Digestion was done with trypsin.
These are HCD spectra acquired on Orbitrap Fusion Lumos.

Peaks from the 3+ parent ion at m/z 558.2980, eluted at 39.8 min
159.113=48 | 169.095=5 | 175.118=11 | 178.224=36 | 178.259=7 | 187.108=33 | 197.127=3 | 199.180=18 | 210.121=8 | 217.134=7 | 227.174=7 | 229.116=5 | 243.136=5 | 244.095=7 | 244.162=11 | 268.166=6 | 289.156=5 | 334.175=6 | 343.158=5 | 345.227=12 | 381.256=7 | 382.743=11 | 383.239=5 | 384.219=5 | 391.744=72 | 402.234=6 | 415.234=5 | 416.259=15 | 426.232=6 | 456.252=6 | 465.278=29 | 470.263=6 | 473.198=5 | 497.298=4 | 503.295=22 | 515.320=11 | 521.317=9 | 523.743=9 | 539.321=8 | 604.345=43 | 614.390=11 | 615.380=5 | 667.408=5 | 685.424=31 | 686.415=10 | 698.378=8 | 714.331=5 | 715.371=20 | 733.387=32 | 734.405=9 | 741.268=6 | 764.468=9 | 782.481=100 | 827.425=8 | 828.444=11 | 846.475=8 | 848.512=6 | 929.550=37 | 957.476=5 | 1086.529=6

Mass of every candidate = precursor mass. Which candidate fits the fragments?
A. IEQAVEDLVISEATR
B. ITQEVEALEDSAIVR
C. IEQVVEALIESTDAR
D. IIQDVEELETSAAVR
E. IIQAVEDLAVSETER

Select D (IIQDVEELETSAAVR).

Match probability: 0.99
Explained peaks: {"y_1 +R": 175.12, "y_3 +AV": 345.23, "y_4 +A": 416.26, "y_5 +S": 503.30, "y_6 +T": 604.35, "y_7 +E": 733.39, "y_8 +L": 846.48, "b_2 +II": 227.17, "b_4 +QD": 470.26, "b_6 +VE": 698.38, "b_7 +E": 827.43, "y_7-H2O": 715.37, "y_10-H2O": 1086.53, "a_2": 199.18}